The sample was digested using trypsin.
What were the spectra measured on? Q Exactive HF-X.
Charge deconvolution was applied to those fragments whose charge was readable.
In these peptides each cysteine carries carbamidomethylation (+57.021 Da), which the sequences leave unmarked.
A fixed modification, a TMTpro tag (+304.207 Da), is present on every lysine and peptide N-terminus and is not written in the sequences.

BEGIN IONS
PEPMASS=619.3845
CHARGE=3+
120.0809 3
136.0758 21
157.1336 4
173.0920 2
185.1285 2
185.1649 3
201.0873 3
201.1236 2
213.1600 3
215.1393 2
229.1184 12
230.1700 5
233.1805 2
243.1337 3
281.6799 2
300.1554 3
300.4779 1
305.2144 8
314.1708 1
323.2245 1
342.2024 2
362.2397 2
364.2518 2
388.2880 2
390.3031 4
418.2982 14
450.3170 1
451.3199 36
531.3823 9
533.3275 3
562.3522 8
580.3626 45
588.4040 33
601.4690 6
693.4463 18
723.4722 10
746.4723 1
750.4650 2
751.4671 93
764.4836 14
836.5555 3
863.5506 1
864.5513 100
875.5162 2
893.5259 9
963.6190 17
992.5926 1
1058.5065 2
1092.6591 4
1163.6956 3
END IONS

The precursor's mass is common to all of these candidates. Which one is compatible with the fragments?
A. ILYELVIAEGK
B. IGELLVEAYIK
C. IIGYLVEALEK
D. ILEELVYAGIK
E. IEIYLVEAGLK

C.

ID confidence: 99%
Annotated peaks: y1 +K 451.3199, y2 +E 580.3626, y3 +L 693.4463, y4 +A 764.4836, y5 +E 893.5259, y6 +V 992.5926, b1 +I 418.2982, b2 +I 531.3823, b3 +G 588.4040, b4 +Y 751.4671, b5 +L 864.5513, b6 +V 963.6190, b7 +E 1092.6591, b8 +A 1163.6956, y2-H2O 562.3522, y2-H2O(2+) 281.6799, y4-H2O 746.4723, y5-H2O 875.5162, a1 390.3031, a4 723.4722, a5 836.5555, internal AL-CO 157.1336, internal EA-CO 173.0920, internal AL 185.1285, internal LV-CO 185.1649, internal EA 201.0873, internal VE-CO 201.1236, internal LV 213.1600, internal LE-CO 215.1393, internal VE 229.1184, internal LE 243.1337, internal VEA 300.1554, internal EAL 314.1708, internal LVE 342.2024, imm. Y 136.0758, cleaved tag 305.2144